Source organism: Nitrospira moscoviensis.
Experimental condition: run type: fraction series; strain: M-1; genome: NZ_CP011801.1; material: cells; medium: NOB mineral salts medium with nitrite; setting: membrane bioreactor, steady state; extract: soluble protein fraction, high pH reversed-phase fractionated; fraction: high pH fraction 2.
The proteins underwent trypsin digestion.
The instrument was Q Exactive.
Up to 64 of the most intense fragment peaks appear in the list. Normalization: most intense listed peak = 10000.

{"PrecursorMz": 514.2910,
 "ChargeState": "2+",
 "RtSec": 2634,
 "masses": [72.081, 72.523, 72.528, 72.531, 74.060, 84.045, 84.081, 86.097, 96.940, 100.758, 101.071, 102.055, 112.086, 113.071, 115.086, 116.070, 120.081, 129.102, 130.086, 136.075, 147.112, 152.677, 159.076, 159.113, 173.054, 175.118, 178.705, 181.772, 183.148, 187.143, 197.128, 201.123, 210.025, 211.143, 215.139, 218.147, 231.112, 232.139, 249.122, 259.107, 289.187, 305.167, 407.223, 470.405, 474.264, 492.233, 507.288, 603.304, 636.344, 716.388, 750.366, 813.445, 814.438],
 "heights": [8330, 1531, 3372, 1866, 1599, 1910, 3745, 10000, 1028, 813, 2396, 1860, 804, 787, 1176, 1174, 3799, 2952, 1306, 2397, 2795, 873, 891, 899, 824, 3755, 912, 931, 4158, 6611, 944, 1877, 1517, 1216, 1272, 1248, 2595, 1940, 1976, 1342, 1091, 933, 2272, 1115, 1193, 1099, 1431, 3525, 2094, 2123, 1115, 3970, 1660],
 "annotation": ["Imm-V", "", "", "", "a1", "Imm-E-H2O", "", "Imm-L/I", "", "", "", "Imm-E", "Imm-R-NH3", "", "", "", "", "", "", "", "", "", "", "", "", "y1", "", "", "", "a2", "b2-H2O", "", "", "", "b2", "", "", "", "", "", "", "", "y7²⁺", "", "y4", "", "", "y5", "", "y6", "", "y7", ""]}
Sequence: TLPLEAVER - 99%
Molecular formula: C45H78N12O15
Error: -3.4 ppm
Backbone bonds with an ion: 5 of 8
Protein: Transcriptional regulatory protein ZraR (zraR, A0A0K2GHG5)
Protein positions: 410-418
Neutral mass: 1026.567 Da
Residues whose order the peaks leave open: T1-L2, A6-E8